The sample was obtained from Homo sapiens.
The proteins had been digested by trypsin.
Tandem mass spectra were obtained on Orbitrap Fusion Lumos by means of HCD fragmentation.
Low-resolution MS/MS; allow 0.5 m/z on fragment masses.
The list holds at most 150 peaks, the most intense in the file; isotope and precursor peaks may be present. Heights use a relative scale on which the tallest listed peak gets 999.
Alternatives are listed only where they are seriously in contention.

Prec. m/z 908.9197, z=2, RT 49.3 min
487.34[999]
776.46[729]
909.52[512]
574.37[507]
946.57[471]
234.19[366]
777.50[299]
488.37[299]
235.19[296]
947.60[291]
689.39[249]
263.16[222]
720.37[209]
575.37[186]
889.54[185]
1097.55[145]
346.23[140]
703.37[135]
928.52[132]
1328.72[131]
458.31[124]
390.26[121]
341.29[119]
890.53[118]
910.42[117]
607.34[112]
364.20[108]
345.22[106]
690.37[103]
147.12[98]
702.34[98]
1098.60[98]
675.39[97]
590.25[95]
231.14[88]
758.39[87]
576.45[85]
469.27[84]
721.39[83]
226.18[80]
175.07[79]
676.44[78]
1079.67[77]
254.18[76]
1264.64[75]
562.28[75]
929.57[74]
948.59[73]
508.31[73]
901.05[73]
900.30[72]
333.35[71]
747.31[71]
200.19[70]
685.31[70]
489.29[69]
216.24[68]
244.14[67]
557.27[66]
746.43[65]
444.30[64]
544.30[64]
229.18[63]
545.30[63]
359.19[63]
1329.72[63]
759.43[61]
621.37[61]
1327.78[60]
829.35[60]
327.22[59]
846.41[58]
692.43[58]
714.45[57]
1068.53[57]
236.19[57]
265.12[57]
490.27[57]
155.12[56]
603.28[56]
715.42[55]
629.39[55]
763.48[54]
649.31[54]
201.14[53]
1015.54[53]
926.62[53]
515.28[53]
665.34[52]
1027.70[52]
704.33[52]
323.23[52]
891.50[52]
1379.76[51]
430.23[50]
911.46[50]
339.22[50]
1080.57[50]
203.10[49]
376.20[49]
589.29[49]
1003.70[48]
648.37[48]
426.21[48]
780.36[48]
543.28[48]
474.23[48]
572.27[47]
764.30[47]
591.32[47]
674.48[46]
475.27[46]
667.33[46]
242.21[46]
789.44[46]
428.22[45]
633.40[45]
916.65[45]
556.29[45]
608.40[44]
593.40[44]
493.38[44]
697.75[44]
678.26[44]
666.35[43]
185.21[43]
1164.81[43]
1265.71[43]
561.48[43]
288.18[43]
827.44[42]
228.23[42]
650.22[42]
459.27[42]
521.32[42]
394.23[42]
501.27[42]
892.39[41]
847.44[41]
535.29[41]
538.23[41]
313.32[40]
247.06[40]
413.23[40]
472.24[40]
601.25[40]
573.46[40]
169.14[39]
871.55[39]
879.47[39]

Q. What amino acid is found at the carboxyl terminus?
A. K (lysine).

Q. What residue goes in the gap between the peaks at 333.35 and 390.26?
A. Subtraction gives 56.91, which matches the residue mass of glycine (G) (57.02).

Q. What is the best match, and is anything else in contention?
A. VYTENIC[Trioxidation]GLSDSPGVSK, probability 90%

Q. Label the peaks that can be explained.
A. 147.12 y1, 234.19 y2, 263.16 b2, 333.35 y3, 346.23 b3-H2O, 364.20 b3, 390.26 y4, 469.27 y5-H2O, 487.34 y5, 488.37 y5 iso1, 574.37 y6, 575.37 y6 iso1, 589.29 b5-H2O, 590.25 b5-NH3, 591.32 b5-NH3 iso1, 607.34 b5, 608.40 b5 iso1, 689.39 y7, 690.37 y7 iso1, 692.43 a6, 702.34 b6-H2O, 703.37 b6-NH3, 704.33 b6-NH3 iso1, 720.37 b6, 721.39 b6 iso1, 758.39 y8-H2O, 776.46 y8, 777.50 y8 iso1, 889.54 y9, 890.53 y9 iso1, 928.52 b8 or y10-H2O, 946.57 y10, 947.60 y10 iso1, 1097.55 y11, 1098.60 y11 iso1

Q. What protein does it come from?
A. Myosin-binding protein C, fast-type (MYBPC2, Q14324), residues 1006 to 1022.

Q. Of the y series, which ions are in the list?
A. y1, y2, y3, y4, y5, y6, y7, y8, y9, y10 and y11.